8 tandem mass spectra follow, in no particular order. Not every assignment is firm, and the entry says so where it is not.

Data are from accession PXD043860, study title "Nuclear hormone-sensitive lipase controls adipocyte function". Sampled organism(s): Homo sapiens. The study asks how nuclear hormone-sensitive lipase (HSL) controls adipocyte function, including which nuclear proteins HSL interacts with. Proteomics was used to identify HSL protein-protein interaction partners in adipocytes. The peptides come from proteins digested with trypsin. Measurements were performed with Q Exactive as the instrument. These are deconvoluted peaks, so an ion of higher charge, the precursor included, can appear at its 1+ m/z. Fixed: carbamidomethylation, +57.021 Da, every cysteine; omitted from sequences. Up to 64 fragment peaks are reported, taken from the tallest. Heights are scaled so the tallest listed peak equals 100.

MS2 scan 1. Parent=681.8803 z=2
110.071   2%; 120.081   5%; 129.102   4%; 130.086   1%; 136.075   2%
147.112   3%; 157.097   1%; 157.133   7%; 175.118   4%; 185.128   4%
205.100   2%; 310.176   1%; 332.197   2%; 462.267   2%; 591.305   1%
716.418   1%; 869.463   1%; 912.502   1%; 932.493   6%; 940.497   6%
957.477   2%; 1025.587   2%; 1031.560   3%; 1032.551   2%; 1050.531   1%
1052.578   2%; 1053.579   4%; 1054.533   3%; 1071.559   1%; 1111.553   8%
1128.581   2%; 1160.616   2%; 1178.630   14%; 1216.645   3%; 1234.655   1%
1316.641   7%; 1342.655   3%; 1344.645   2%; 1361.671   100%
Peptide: AIFVTDRHLYK [99%]
Bond coverage: 7 of 10
Taxon: Homo sapiens
Peak annotations:
110.071   2% (Imm-H); 120.081   5% (Imm-F); 129.102   4% (y1-H2O); 130.086   1% (y1-NH3); 136.075   2% (Imm-Y)
147.112   3% (y1); 157.097   1% (n/a); 157.133   7% (a2); 175.118   4% (n/a); 185.128   4% (b2)
205.100   2% (n/a); 310.176   1% (y2); 332.197   2% (b3); 462.267   2% (n/a); 591.305   1% (n/a)
716.418   1% (y5); 869.463   1% (n/a); 912.502   1% (a8); 932.493   6% (y7); 940.497   6% (b8)
957.477   2% (n/a); 1025.587   2% (a9); 1031.560   3% (y8); 1032.551   2% (n/a); 1050.531   1% (n/a)
1052.578   2% (n/a); 1053.579   4% (b9); 1054.533   3% (n/a); 1071.559   1% (n/a); 1111.553   8% (n/a)
1128.581   2% (n/a); 1160.616   2% (y9-H2O); 1178.630   14% (y9); 1216.645   3% (b10); 1234.655   1% (n/a)
1316.641   7% (n/a); 1342.655   3% (n/a); 1344.645   2% (n/a); 1361.671   100% (n/a)

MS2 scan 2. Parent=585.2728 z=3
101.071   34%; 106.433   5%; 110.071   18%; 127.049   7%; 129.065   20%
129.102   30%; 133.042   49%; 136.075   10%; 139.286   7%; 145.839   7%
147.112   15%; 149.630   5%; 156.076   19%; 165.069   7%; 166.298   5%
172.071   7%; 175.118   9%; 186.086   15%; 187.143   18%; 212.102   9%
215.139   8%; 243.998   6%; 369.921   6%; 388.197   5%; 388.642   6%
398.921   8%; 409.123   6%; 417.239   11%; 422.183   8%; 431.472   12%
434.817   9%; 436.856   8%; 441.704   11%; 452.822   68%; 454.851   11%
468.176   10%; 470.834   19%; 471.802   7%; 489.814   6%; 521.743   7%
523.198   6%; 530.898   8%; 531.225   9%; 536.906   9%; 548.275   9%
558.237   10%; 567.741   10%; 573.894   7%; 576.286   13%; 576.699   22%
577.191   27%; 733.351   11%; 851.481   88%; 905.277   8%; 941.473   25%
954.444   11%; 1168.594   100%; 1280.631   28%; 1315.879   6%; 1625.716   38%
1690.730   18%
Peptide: GACGQGQEDPNSLRHK [90%]
Bond coverage: 6 of 15
Taxon: Homo sapiens
Peak annotations:
101.071   34% (a2); 106.433   5% (n/a); 110.071   18% (Imm-H); 127.049   7% (n/a); 129.065   20% (b2)
129.102   30% (y1-H2O); 133.042   49% (Imm-C(cam)); 136.075   10% (n/a); 139.286   7% (n/a); 145.839   7% (n/a)
147.112   15% (y1); 149.630   5% (n/a); 156.076   19% (n/a); 165.069   7% (n/a); 166.298   5% (n/a)
172.071   7% (n/a); 175.118   9% (n/a); 186.086   15% (n/a); 187.143   18% (n/a); 212.102   9% (n/a)
215.139   8% (n/a); 243.998   6% (n/a); 369.921   6% (n/a); 388.197   5% (n/a); 388.642   6% (n/a)
398.921   8% (n/a); 409.123   6% (n/a); 417.239   11% (y7-H2O^2+); 422.183   8% (n/a); 431.472   12% (n/a)
434.817   9% (n/a); 436.856   8% (n/a); 441.704   11% (n/a); 452.822   68% (n/a); 454.851   11% (n/a)
468.176   10% (n/a); 470.834   19% (n/a); 471.802   7% (n/a); 489.814   6% (n/a); 521.743   7% (n/a)
523.198   6% (n/a); 530.898   8% (n/a); 531.225   9% (n/a); 536.906   9% (n/a); 548.275   9% (y9^2+)
558.237   10% (n/a); 567.741   10% (n/a); 573.894   7% (n/a); 576.286   13% (n/a); 576.699   22% (n/a)
577.191   27% (n/a); 733.351   11% (y13^2+); 851.481   88% (y7); 905.277   8% (n/a); 941.473   25% (n/a)
954.444   11% (n/a); 1168.594   100% (n/a); 1280.631   28% (y11); 1315.879   6% (n/a); 1625.716   38% (y14)
1690.730   18% (n/a)

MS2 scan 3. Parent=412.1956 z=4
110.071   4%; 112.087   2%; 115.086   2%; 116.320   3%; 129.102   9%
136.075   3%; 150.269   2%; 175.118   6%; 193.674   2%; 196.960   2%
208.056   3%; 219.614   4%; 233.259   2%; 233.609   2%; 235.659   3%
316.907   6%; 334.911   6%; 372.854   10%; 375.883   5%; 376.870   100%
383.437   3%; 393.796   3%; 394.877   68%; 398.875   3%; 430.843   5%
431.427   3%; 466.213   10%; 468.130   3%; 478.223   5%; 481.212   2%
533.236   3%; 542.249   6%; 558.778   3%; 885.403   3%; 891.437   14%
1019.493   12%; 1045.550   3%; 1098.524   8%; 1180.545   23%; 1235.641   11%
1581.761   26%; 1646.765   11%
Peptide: DGRHPQGEQM(ox)YRR [90%]
Bond coverage: 5 of 12
Taxon: Homo sapiens
Peak annotations:
110.071   4% (Imm-H); 112.087   2% (Imm-R-NH3); 115.086   2% (n/a); 116.320   3% (n/a); 129.102   9% (n/a)
136.075   3% (Imm-Y); 150.269   2% (n/a); 175.118   6% (y1); 193.674   2% (n/a); 196.960   2% (n/a)
208.056   3% (n/a); 219.614   4% (n/a); 233.259   2% (n/a); 233.609   2% (b4^2+); 235.659   3% (n/a)
316.907   6% (n/a); 334.911   6% (n/a); 372.854   10% (n/a); 375.883   5% (n/a); 376.870   100% (n/a)
383.437   3% (y12^4+); 393.796   3% (n/a); 394.877   68% (n/a); 398.875   3% (n/a); 430.843   5% (n/a)
431.427   3% (n/a); 466.213   10% (b4); 468.130   3% (n/a); 478.223   5% (y7^2+); 481.212   2% (n/a)
533.236   3% (n/a); 542.249   6% (y8^2+); 558.778   3% (n/a); 885.403   3% (n/a); 891.437   14% (y7-CH4SO)
1019.493   12% (y8-CH4SO); 1045.550   3% (n/a); 1098.524   8% (n/a); 1180.545   23% (y9); 1235.641   11% (n/a)
1581.761   26% (n/a); 1646.765   11% (n/a)

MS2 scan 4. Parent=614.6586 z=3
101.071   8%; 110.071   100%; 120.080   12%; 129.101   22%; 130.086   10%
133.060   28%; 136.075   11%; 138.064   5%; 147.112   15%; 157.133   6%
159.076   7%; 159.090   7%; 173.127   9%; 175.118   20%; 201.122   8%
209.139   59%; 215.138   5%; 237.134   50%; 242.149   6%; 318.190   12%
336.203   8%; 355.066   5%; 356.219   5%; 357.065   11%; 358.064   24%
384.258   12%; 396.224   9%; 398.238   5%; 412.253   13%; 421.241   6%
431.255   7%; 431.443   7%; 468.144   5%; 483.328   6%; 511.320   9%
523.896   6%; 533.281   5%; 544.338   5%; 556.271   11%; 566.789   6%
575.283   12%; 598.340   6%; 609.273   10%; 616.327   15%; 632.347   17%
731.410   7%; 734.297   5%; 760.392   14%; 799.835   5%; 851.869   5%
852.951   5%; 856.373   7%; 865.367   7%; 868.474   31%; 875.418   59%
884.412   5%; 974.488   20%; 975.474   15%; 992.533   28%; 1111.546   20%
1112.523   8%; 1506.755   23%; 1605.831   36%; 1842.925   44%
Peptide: HVVRHWPPPGAGTVM(ox)GK [60%]
Peak annotations:
101.071   8% (n/a); 110.071   100% (Imm-H); 120.080   12% (n/a); 129.101   22% (y1-H2O); 130.086   10% (y1-NH3)
133.060   28% (n/a); 136.075   11% (n/a); 138.064   5% (n/a); 147.112   15% (y1); 157.133   6% (n/a)
159.076   7% (n/a); 159.090   7% (Imm-W); 173.127   9% (n/a); 175.118   20% (n/a); 201.122   8% (n/a)
209.139   59% (a2); 215.138   5% (n/a); 237.134   50% (b2); 242.149   6% (n/a); 318.190   12% (b3-H2O)
336.203   8% (b3); 355.066   5% (n/a); 356.219   5% (n/a); 357.065   11% (n/a); 358.064   24% (n/a)
384.258   12% (n/a); 396.224   9% (n/a); 398.238   5% (n/a); 412.253   13% (n/a); 421.241   6% (n/a)
431.255   7% (n/a); 431.443   7% (n/a); 468.144   5% (n/a); 483.328   6% (n/a); 511.320   9% (n/a)
523.896   6% (n/a); 533.281   5% (y5-H2O); 544.338   5% (n/a); 556.271   11% (n/a); 566.789   6% (n/a)
575.283   12% (n/a); 598.340   6% (n/a); 609.273   10% (n/a); 616.327   15% (n/a); 632.347   17% (n/a)
731.410   7% (n/a); 734.297   5% (n/a); 760.392   14% (n/a); 799.835   5% (n/a); 851.869   5% (n/a)
852.951   5% (y16^2+); 856.373   7% (n/a); 865.367   7% (n/a); 868.474   31% (n/a); 875.418   59% (n/a)
884.412   5% (n/a); 974.488   20% (n/a); 975.474   15% (n/a); 992.533   28% (n/a); 1111.546   20% (n/a)
1112.523   8% (n/a); 1506.755   23% (y14); 1605.831   36% (y15); 1842.925   44% (n/a)

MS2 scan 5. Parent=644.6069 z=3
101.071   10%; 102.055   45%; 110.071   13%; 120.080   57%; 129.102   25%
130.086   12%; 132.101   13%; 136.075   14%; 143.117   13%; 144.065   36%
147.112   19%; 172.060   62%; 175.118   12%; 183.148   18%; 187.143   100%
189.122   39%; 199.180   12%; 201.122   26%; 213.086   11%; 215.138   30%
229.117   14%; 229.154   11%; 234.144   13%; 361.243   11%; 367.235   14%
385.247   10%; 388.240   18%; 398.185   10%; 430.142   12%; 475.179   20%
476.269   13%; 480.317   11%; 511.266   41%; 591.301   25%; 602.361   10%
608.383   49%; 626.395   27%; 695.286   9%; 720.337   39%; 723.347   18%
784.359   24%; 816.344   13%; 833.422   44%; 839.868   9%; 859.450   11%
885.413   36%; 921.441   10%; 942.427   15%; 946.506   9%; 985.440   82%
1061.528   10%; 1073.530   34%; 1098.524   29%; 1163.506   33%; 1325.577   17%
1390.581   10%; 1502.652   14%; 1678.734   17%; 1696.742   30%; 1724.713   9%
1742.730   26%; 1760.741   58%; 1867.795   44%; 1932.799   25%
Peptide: (ac)-EFPDLGAHCSEPSCQR [45%]; STGFM(ox)EFDDNEGKHSSK [5%]
More than one sequence is compatible with the scan.
Peak annotations for the first candidate:
101.071   10% (Imm-Q); 102.055   45% (Imm-E); 110.071   13% (Imm-H); 120.080   57% (Imm-F); 129.102   25% (n/a)
130.086   12% (n/a); 132.101   13% (n/a); 136.075   14% (n/a); 143.117   13% (n/a); 144.065   36% (a1)
147.112   19% (n/a); 172.060   62% (b1); 175.118   12% (y1); 183.148   18% (n/a); 187.143   100% (n/a)
189.122   39% (n/a); 199.180   12% (n/a); 201.122   26% (n/a); 213.086   11% (n/a); 215.138   30% (n/a)
229.117   14% (n/a); 229.154   11% (n/a); 234.144   13% (n/a); 361.243   11% (n/a); 367.235   14% (n/a)
385.247   10% (n/a); 388.240   18% (n/a); 398.185   10% (n/a); 430.142   12% (n/a); 475.179   20% (n/a)
476.269   13% (n/a); 480.317   11% (n/a); 511.266   41% (n/a); 591.301   25% (n/a); 602.361   10% (n/a)
608.383   49% (n/a); 626.395   27% (n/a); 695.286   9% (n/a); 720.337   39% (n/a); 723.347   18% (n/a)
784.359   24% (n/a); 816.344   13% (n/a); 833.422   44% (n/a); 839.868   9% (n/a); 859.450   11% (n/a)
885.413   36% (n/a); 921.441   10% (n/a); 942.427   15% (n/a); 946.506   9% (n/a); 985.440   82% (n/a)
1061.528   10% (n/a); 1073.530   34% (n/a); 1098.524   29% (n/a); 1163.506   33% (n/a); 1325.577   17% (n/a)
1390.581   10% (n/a); 1502.652   14% (n/a); 1678.734   17% (n/a); 1696.742   30% (n/a); 1724.713   9% (n/a)
1742.730   26% (y15-H2O); 1760.741   58% (y15); 1867.795   44% (n/a); 1932.799   25% (n/a)

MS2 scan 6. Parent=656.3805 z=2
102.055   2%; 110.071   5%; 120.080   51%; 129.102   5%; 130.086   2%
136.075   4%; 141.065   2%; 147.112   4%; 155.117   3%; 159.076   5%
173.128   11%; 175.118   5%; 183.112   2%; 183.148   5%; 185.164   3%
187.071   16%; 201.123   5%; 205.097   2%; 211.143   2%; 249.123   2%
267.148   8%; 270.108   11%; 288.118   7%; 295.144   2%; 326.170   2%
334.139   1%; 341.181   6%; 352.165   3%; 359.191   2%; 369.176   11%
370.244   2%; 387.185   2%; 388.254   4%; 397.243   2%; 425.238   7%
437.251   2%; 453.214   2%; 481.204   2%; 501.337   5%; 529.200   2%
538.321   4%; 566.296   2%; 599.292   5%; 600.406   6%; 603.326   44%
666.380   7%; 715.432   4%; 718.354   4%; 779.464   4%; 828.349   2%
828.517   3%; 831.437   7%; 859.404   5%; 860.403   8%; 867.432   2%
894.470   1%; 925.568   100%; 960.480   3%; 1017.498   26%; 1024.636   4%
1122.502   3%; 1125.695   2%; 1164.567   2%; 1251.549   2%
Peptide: GETVPLDVLQIK [99%]
Bond coverage: 9 of 11
Taxon: Homo sapiens
Peak annotations:
102.055   2% (Imm-E); 110.071   5% (n/a); 120.080   51% (n/a); 129.102   5% (y1-H2O); 130.086   2% (y1-NH3)
136.075   4% (n/a); 141.065   2% (n/a); 147.112   4% (y1); 155.117   3% (n/a); 159.076   5% (a2)
173.128   11% (n/a); 175.118   5% (n/a); 183.112   2% (n/a); 183.148   5% (n/a); 185.164   3% (n/a)
187.071   16% (b2); 201.123   5% (n/a); 205.097   2% (n/a); 211.143   2% (n/a); 249.123   2% (n/a)
267.148   8% (n/a); 270.108   11% (b3-H2O); 288.118   7% (b3); 295.144   2% (n/a); 326.170   2% (int PLD)
334.139   1% (n/a); 341.181   6% (n/a); 352.165   3% (n/a); 359.191   2% (a4); 369.176   11% (b4-H2O)
370.244   2% (y3-H2O); 387.185   2% (b4); 388.254   4% (y3); 397.243   2% (n/a); 425.238   7% (int VPLD)
437.251   2% (n/a); 453.214   2% (n/a); 481.204   2% (n/a); 501.337   5% (y4); 529.200   2% (n/a)
538.321   4% (int PLDVL); 566.296   2% (n/a); 599.292   5% (n/a); 600.406   6% (y5); 603.326   44% (n/a)
666.380   7% (int PLDVLQ); 715.432   4% (y6); 718.354   4% (n/a); 779.464   4% (n/a); 828.349   2% (n/a)
828.517   3% (y7); 831.437   7% (n/a); 859.404   5% (n/a); 860.403   8% (n/a); 867.432   2% (n/a)
894.470   1% (n/a); 925.568   100% (y8); 960.480   3% (n/a); 1017.498   26% (n/a); 1024.636   4% (y9)
1122.502   3% (n/a); 1125.695   2% (n/a); 1164.567   2% (n/a); 1251.549   2% (n/a)

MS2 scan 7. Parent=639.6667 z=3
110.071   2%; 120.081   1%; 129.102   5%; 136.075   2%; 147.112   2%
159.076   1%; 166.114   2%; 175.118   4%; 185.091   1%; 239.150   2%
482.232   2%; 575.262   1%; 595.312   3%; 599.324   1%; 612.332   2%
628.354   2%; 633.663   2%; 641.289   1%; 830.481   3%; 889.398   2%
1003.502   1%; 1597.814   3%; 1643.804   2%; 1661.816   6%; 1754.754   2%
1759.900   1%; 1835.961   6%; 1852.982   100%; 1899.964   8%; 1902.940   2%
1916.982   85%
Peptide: VRPSEEM(ox)LELEKERR [90%]
Bond coverage: 4 of 14
Taxon: Homo sapiens
Peak annotations:
110.071   2% (n/a); 120.081   1% (b2-NH3^2+); 129.102   5% (n/a); 136.075   2% (n/a); 147.112   2% (n/a)
159.076   1% (n/a); 166.114   2% (y2^2+); 175.118   4% (y1); 185.091   1% (n/a); 239.150   2% (b2-NH3)
482.232   2% (n/a); 575.262   1% (n/a); 595.312   3% (n/a); 599.324   1% (n/a); 612.332   2% (n/a)
628.354   2% (n/a); 633.663   2% (parent-H2O^3+); 641.289   1% (n/a); 830.481   3% (y6); 889.398   2% (n/a)
1003.502   1% (n/a); 1597.814   3% (y13-CH4SO); 1643.804   2% (y13-H2O); 1661.816   6% (y13); 1754.754   2% (n/a)
1759.900   1% (n/a); 1835.961   6% (n/a); 1852.982   100% (n/a); 1899.964   8% (n/a); 1902.940   2% (n/a)
1916.982   85% (parent)

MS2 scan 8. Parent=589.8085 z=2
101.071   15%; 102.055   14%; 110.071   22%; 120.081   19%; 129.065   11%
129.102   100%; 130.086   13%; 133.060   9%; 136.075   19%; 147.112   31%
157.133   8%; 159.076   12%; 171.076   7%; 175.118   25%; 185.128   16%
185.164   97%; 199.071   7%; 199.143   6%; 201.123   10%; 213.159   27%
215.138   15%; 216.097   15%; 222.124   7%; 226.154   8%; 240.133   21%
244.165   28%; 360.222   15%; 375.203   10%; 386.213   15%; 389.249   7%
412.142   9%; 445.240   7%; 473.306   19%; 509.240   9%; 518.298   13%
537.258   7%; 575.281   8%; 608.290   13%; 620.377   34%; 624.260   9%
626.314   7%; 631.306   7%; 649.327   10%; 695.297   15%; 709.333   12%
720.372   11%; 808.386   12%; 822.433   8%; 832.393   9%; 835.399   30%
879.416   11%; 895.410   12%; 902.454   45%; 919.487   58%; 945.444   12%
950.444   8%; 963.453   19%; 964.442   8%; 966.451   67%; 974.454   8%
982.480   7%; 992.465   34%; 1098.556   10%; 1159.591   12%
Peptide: VISALADM(ox)QSK [99%]
Bond coverage: 7 of 10
Taxon: Homo sapiens
Peak annotations:
101.071   15% (Imm-Q); 102.055   14% (n/a); 110.071   22% (n/a); 120.081   19% (n/a); 129.065   11% (n/a)
129.102   100% (y1-H2O); 130.086   13% (y1-NH3); 133.060   9% (n/a); 136.075   19% (n/a); 147.112   31% (y1)
157.133   8% (n/a); 159.076   12% (n/a); 171.076   7% (n/a); 175.118   25% (n/a); 185.128   16% (n/a)
185.164   97% (a2); 199.071   7% (n/a); 199.143   6% (n/a); 201.123   10% (n/a); 213.159   27% (b2)
215.138   15% (n/a); 216.097   15% (n/a); 222.124   7% (n/a); 226.154   8% (n/a); 240.133   21% (n/a)
244.165   28% (n/a); 360.222   15% (n/a); 375.203   10% (n/a); 386.213   15% (n/a); 389.249   7% (n/a)
412.142   9% (n/a); 445.240   7% (y4-CH4SO); 473.306   19% (n/a); 509.240   9% (y4); 518.298   13% (n/a)
537.258   7% (n/a); 575.281   8% (n/a); 608.290   13% (n/a); 620.377   34% (n/a); 624.260   9% (y5)
626.314   7% (n/a); 631.306   7% (n/a); 649.327   10% (n/a); 695.297   15% (y6); 709.333   12% (n/a)
720.372   11% (n/a); 808.386   12% (y7); 822.433   8% (n/a); 832.393   9% (n/a); 835.399   30% (n/a)
879.416   11% (y8); 895.410   12% (n/a); 902.454   45% (y9-CH4SO); 919.487   58% (n/a); 945.444   12% (n/a)
950.444   8% (n/a); 963.453   19% (n/a); 964.442   8% (n/a); 966.451   67% (y9); 974.454   8% (n/a)
982.480   7% (n/a); 992.465   34% (n/a); 1098.556   10% (n/a); 1159.591   12% (n/a)